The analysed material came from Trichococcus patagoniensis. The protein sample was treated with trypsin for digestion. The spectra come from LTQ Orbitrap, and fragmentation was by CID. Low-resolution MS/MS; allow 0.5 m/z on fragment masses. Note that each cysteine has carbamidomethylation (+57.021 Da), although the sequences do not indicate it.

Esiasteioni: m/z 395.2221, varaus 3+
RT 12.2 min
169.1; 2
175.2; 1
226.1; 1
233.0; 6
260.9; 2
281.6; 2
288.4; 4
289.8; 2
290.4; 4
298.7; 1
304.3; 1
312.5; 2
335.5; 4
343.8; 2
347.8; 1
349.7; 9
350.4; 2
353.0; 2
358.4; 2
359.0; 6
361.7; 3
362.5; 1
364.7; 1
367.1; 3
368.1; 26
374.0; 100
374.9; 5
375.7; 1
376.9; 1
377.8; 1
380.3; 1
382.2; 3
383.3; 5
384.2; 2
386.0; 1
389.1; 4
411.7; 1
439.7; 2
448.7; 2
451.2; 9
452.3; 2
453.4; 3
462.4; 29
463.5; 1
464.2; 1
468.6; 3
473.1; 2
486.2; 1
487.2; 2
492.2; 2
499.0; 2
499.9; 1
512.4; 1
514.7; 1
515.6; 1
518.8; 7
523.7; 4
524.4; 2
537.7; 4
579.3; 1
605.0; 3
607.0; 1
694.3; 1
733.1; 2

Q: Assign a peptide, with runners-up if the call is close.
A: M[+15.9949]ITKDKYLR (confidence 99%)

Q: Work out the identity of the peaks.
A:
a2	233.0
b6++	367.1
y3	451.2
y3 iso1	452.3
y7++	462.4
y8++	518.8
b5	605.0

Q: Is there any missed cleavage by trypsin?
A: Cleavage did not occur after K4 and K6; the total is 2.

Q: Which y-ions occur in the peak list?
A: y3, y7 and y8.

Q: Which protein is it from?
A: Fructose-1,6-bisphosphatase class 3 (fbp, A0A2T5IN67), residues 1 to 9.